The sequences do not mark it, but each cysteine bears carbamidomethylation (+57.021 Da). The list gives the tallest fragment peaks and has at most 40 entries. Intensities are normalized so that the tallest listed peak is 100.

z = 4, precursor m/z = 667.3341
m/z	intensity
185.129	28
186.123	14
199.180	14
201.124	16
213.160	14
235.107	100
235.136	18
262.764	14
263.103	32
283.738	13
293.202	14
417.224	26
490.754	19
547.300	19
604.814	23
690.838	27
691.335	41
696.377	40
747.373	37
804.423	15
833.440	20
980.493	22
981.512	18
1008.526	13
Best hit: DFIGNDPSTLILGDN(+0.98)IFHGHDLVR
Confidence: fairly high, 90%
Molecular formula: C119H180N32O38 | Calculated mass: 2665.3136 Da | Mass error: -2.4 ppm | Matched intensity: 70% | Backbone bonds with an ion: 8 of 23 | Species: Cupriavidus metallidurans | Order taken from the database: D1-F2, I3-I11, G13-D14, G19-R24
Identified fragments:
| m/z | ion |
|---|---|
| 696.377 | y6 |
| 833.440 | y7 +H |
| 417.224 | y7++ |
| 980.493 | y8 +F |
| 490.754 | y8++ |
| 547.300 | y9++ +I |
| 604.814 | y10++ +N(+0.98) |
| 690.838 | y12++ +GD |
| 747.373 | y13++ +L |
| 263.103 | b2 +DF |
| 235.107 | a2 |
| 213.160 | internal-LV |
| 691.335 | y12++ isotope |

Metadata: The specimen is from Cupriavidus metallidurans CH34. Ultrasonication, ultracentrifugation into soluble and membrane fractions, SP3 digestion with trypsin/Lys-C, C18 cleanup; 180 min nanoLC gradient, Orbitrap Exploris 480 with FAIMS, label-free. Conditions of this sample: medium: Tris-buffered mineral salt medium with sodium gluconate. Cleaved with trypsin. MS2 spectra: HCD, acquired on Orbitrap Exploris 480.